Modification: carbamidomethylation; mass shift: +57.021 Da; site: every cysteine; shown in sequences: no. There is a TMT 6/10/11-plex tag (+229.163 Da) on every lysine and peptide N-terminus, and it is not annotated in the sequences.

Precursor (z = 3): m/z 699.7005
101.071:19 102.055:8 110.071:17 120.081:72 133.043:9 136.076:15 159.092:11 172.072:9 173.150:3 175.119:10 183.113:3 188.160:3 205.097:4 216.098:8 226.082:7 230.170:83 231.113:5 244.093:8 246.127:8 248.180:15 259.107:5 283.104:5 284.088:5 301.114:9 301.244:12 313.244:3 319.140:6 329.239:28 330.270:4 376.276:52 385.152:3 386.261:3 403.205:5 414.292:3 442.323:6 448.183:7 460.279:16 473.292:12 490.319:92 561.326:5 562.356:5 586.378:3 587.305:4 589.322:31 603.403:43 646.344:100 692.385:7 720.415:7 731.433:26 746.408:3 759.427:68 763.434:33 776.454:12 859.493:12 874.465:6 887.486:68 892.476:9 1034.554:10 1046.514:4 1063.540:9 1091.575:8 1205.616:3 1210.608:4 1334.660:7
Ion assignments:
376.28: y1 +K
490.32: y2 +N
603.40: y3 +L
763.43: y4 +C
892.48: y5 +E
1063.54: y7 +GN
1210.61: y8 +F
329.24: b1 +V
460.28: b2 +M
589.32: b3 +E
646.34: b4 +G
759.43: b5 +L
887.49: b6 +Q
1034.55: b7 +F
1091.58: b8 +G
1205.62: b9 +N
1334.66: b10 +E
473.29: y2-NH3
586.38: y3-NH3
746.41: y4-NH3
874.47: y5-H2O
1046.51: y7-NH3
301.24: a1
561.33: a3
731.43: a5
859.49: a6
172.07: internal GN
205.10: internal FG
216.10: internal NE-CO
226.08: internal NE-H2O
244.09: internal NE
283.10: internal GNE-H2O
301.11: internal GNE
319.14: internal FGN
448.18: internal FGNE
101.07: Q immonium
102.06: E immonium
120.08: F immonium
133.04: C(cam) immonium
230.17: tag ion
Peptide call: VMEGLQFGNECLNK, 0.99
Chemical formula: C85[13C]8H151N21[15N]2O27S2
Theoretical neutral mass: 2096.0800 Da
Error: -0.2 ppm
Intensity explained: 85%
Bonds covered: 13 of 13
Protein match: Charged multivesicular body protein 6 (CHMP6, Q96FZ7)
Precursor neutral mass: 2096.080 Da
Residues whose order the peaks leave open: none

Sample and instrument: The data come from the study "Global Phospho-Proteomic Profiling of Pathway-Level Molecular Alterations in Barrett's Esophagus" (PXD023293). Sample species: Homo sapiens. Proteolysis was carried out with trypsin. The spectra were recorded on Q Exactive HF-X. These are deconvoluted peaks, so an ion of higher charge, the precursor included, can appear at its 1+ m/z.